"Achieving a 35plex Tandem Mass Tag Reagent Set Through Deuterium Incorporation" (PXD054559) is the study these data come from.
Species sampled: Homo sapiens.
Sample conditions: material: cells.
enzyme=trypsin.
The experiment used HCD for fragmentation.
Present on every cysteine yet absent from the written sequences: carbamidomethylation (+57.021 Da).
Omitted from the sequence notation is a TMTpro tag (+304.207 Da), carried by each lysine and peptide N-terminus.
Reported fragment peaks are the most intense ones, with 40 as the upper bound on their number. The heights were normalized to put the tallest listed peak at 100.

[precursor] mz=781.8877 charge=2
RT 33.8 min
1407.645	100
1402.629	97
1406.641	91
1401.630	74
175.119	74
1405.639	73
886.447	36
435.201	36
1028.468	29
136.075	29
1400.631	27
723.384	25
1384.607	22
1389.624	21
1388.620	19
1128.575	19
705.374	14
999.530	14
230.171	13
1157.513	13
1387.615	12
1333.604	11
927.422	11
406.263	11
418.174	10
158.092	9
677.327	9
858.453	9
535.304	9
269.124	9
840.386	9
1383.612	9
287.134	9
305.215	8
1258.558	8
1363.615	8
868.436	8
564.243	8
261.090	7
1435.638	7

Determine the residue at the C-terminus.
Arginine, written R.

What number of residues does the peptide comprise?
10 amino acid residues.

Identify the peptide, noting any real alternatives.
- TETSYLEMER: 99%

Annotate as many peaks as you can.
mz,ion
175.119,y1 +R
435.201,y3 +ME
564.243,y4 +E
677.327,y5 +L
840.386,y6 +Y
927.422,y7 +S
1028.468,y8 +T
1157.513,y9 +E
406.263,b1 +T
535.304,b2 +E
723.384,b4 +TS
886.447,b5 +Y
999.530,b6 +L
1128.575,b7 +E
158.092,y1-NH3
287.134,y2-NH3
418.174,y3-NH3
705.374,b4-H2O
868.436,b5-H2O
858.453,a5
136.075,imm(Y)
305.215,whole tag